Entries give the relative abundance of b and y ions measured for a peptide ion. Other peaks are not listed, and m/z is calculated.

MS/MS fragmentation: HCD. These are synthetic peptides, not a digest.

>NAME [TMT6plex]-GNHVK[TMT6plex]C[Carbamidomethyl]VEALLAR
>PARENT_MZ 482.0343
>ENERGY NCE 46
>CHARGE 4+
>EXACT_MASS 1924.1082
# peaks
175.119 (350) (y(1)) / 246.156 (90) (y(2)) / 269.650 (280) (b(3)^2) / 287.192 (180) (b(1)) / 319.185 (30) (b(4)^2) /
332.211 (90) (b(5)^3) / 359.240 (120) (y(3)) / 385.555 (30) (b(6)^3) / 401.235 (1000) (b(2)) / 461.592 (10) (b(8)^3) /
472.324 (90) (y(4)) / 497.814 (70) (b(5)^2) / 538.294 (510) (b(3)) / 543.361 (180) (y(5)) / 577.829 (20) (b(6)^2) /
627.363 (10) (b(7)^2) / 637.362 (50) (b(4)) / 644.884 (40) (y(9)^2) / 672.404 (120) (y(6)) / 691.884 (30) (b(8)^2) /
771.472 (40) (y(7)) / 931.503 (40) (y(8))

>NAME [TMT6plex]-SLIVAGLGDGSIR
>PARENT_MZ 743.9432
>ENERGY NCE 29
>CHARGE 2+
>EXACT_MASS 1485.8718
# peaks
175.119 (180) (y(1)) / 288.203 (10) (y(2)) / 317.202 (180) (b(1)) / 430.286 (230) (b(2)) / 432.257 (1000) (y(4)) /
543.370 (400) (b(3)) / 547.283 (20) (y(5)) / 604.305 (50) (y(6)) / 642.439 (320) (b(4)) / 713.476 (250) (b(5)) /
717.389 (30) (y(7)) / 770.497 (130) (b(6)) / 774.410 (210) (y(8)) / 845.448 (270) (y(9)) / 883.581 (120) (b(7)) /
940.603 (30) (b(8)) / 944.516 (290) (y(10)) / 1055.630 (530) (b(9)) / 1057.600 (170) (y(11)) / 1112.651 (40) (b(10)) /
1170.684 (110) (y(12)) / 1199.683 (60) (b(11)) / 1312.767 (50) (b(12))

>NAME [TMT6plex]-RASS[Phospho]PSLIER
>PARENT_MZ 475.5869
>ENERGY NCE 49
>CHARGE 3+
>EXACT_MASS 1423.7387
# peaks
175.119 (1000) (y(1)) / 193.639 (580) (b(1)^2) / 229.158 (160) (b(2)^2) / 272.674 (170) (b(3)^2) / 304.162 (210) (y(2)) /
386.271 (60) (b(1)) / 417.246 (260) (y(3)) / 457.308 (30) (b(2)) / 530.330 (150) (y(4)) / 544.340 (10) (b(3)) /
617.362 (230) (y(5)) / 714.414 (120) (y(6))

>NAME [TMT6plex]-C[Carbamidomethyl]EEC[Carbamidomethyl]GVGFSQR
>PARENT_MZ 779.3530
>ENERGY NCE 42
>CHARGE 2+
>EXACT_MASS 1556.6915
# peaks
175.119 (1000) (y(1)) / 303.178 (170) (y(2)) / 390.210 (680) (y(3)) / 519.243 (480) (b(2)) / 537.278 (80) (y(4)) /
594.299 (220) (y(5)) / 648.286 (400) (b(3)) / 693.368 (60) (y(6)) / 750.389 (180) (y(7)) / 808.317 (280) (b(4)) /
865.338 (730) (b(5)) / 910.420 (240) (y(8)) / 964.407 (220) (b(6)) / 1021.428 (350) (b(7)) / 1039.463 (160) (y(9)) /
1168.505 (150) (y(10)) / 1255.528 (20) (b(9))

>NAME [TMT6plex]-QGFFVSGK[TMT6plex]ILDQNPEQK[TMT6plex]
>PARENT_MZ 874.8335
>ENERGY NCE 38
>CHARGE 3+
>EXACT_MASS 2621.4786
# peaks
120.081 (20) (F immonium) / 358.229 (370) (b(1)) / 365.718 (40) (y(4)^2) / 376.276 (370) (y(1)) / 415.250 (150) (b(2)) /
504.334 (320) (y(2)) / 562.319 (220) (b(3)) / 633.377 (60) (y(3)) / 655.387 (400) (b(8)^2) / 709.387 (240) (b(4)) /
711.929 (270) (b(9)^2) / 730.430 (790) (y(4)) / 768.471 (170) (b(10)^2) / 808.456 (180) (b(5)) / 825.985 (1000) (b(11)^2) /
835.996 (30) (y(10)^2) / 844.473 (180) (y(5)) / 864.506 (50) (y(11)^2) / 890.014 (170) (b(12)^2) / 895.488 (90) (b(6)) /
908.022 (80) (y(12)^2) / 947.035 (340) (b(13)^2) / 952.509 (60) (b(7)) / 957.557 (50) (y(13)^2) / 972.531 (310) (y(6)) /
1031.091 (60) (y(14)^2) / 1060.083 (70) (b(15)^2) / 1087.558 (150) (y(7)) / 1104.625 (20) (y(15)^2) / 1124.112 (30) (b(16)^2) /
1133.136 (120) (y(16)^2) / 1200.642 (110) (y(8)) / 1309.767 (30) (b(8)) / 1313.726 (50) (y(9)) / 1422.851 (20) (b(9))

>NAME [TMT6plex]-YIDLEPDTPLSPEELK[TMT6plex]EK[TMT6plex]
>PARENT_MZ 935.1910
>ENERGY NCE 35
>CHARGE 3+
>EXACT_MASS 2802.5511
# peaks
376.276 (140) (y(1)) / 393.234 (290) (b(1)) / 431.792 (30) (y(3)^2) / 488.334 (80) (y(4)^2) / 505.318 (110) (y(2)) /
506.318 (170) (b(2)) / 552.855 (70) (y(5)^2) / 621.345 (700) (b(3)) / 665.903 (390) (y(7)^2) / 709.419 (240) (y(8)^2) /
734.429 (280) (b(4)) / 765.961 (20) (y(9)^2) / 814.487 (330) (y(10)^2) / 863.471 (1000) (b(5)) / 865.011 (210) (y(11)^2) /
960.524 (20) (b(6)) / 971.051 (240) (y(13)^2) / 975.660 (90) (y(4)) / 1035.572 (30) (y(14)^2) / 1075.551 (320) (b(7)) /
1092.114 (50) (y(15)^2) / 1104.703 (70) (y(5)) / 1149.628 (40) (y(16)^2) / 1150.127 (40) (b(16)^2) / 1176.599 (200) (b(8)) /
1206.170 (20) (y(17)^2) / 1214.649 (20) (b(17)^2) / 1233.745 (50) (y(6)) / 1330.798 (480) (y(7)) / 1386.735 (40) (b(10)) /
1417.830 (210) (y(8)) / 1530.914 (50) (y(9)) / 1627.967 (130) (y(10)) / 1729.015 (20) (y(11)) / 1941.094 (50) (y(13))

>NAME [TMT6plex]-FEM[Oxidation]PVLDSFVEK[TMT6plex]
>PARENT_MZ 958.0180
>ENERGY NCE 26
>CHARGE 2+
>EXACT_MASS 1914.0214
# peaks
376.276 (522) (y(1)) / 377.239 (304) (b(1)) / 505.318 (304) (y(2)) / 506.281 (609) (b(2)) / 604.387 (130) (y(3)) /
653.317 (609) (b(3)) / 751.455 (87) (y(4)) / 838.487 (1000) (y(5)) / 849.438 (174) (b(5)) / 953.514 (261) (y(6)) /
962.522 (174) (b(6)) / 1066.598 (261) (y(7)) / 1077.549 (565) (b(7)) / 1165.667 (43) (y(8)) / 1262.719 (696) (y(9)) /
1311.649 (43) (b(9)) / 1409.755 (174) (y(10)) / 1410.718 (130) (b(10)) / 1538.797 (87) (y(11)) / 1539.760 (174) (b(11))

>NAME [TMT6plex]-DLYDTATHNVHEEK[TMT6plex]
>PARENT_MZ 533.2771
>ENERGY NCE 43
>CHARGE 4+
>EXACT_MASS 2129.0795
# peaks
345.197 (980) (b(1)) / 374.535 (50) (y(7)^3) / 376.276 (560) (y(1)) / 386.214 (230) (y(4)^2) / 408.217 (20) (y(8)^3) /
458.281 (1000) (b(2)) / 492.769 (50) (y(6)^2) / 505.318 (490) (y(2)) / 561.299 (80) (y(7)^2) / 573.785 (30) (b(8)^2) /
611.823 (40) (y(8)^2) / 621.345 (350) (b(3)) / 630.807 (80) (b(9)^2) / 634.361 (490) (y(3)) / 736.371 (740) (b(4)) /
771.420 (360) (y(4)) / 837.419 (120) (b(5)) / 870.488 (110) (y(5)) / 908.456 (60) (b(6)) / 984.531 (60) (y(6)) /
1009.504 (60) (b(7))

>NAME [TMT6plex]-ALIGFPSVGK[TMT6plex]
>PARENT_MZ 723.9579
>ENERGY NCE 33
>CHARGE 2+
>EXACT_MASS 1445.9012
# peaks
301.207 (320) (b(1)) / 358.729 (20) (y(5)^2) / 376.276 (120) (y(1)) / 414.291 (510) (b(2)) / 433.297 (250) (y(2)) /
517.316 (10) (y(8)^2) / 527.375 (490) (b(3)) / 532.366 (70) (y(3)) / 584.397 (330) (b(4)) / 619.398 (80) (y(4)) /
716.450 (1000) (y(5)) / 731.465 (530) (b(5)) / 863.519 (150) (y(6)) / 915.550 (50) (b(7)) / 920.540 (480) (y(7)) /
1014.619 (70) (b(8)) / 1033.624 (180) (y(8)) / 1071.640 (30) (b(9)) / 1146.708 (110) (y(9))

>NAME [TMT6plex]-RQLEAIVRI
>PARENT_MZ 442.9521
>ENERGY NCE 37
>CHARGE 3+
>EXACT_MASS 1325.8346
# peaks
132.102 (83) (y(1)) / 193.639 (250) (b(1)^2) / 257.669 (167) (b(2)^2) / 378.732 (500) (b(4)^2) / 386.271 (250) (b(1)) /
387.271 (583) (y(3)) / 414.250 (750) (b(5)^2) / 470.793 (1000) (b(6)^2) / 471.293 (333) (y(8)^2) / 500.355 (250) (y(4)) /
520.327 (333) (b(7)^2) / 571.393 (583) (y(5)) / 700.435 (417) (y(6)) / 813.519 (83) (y(7)) / 827.494 (167) (b(5)) /
940.578 (83) (b(6)) / 941.578 (83) (y(8))

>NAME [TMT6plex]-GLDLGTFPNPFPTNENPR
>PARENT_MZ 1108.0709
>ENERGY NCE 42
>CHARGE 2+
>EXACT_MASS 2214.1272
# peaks
175.119 (110) (y(1)) / 272.172 (230) (y(2)) / 287.192 (290) (b(1)) / 386.215 (140) (y(3)) / 400.276 (170) (b(2)) /
515.303 (1000) (b(3)) / 628.387 (140) (b(4)) / 629.300 (40) (y(5)) / 685.408 (240) (b(5)) / 730.348 (20) (y(6)) /
786.456 (200) (b(6)) / 827.401 (150) (y(7)) / 933.524 (120) (b(7)) / 974.469 (20) (y(8)) / 1071.522 (130) (y(9)) /
1144.620 (60) (b(9)) / 1185.565 (20) (y(10)) / 1282.617 (100) (y(11)) / 1429.686 (20) (y(12)) / 1587.755 (20) (y(14)) /
1700.839 (10) (y(15))

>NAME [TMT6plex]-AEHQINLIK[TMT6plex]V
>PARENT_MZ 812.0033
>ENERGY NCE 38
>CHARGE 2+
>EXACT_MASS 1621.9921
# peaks
301.207 (420) (b(1)) / 430.250 (740) (b(2)) / 475.344 (700) (y(2)) / 567.309 (710) (b(3)) / 588.428 (270) (y(3)) /
695.367 (1000) (b(4)) / 701.512 (300) (y(4)) / 753.464 (420) (b(9)^2) / 808.451 (320) (b(5)) / 815.555 (640) (y(5)) /
922.494 (550) (b(6)) / 928.639 (320) (y(6)) / 1148.662 (340) (b(8)) / 1193.757 (220) (y(8))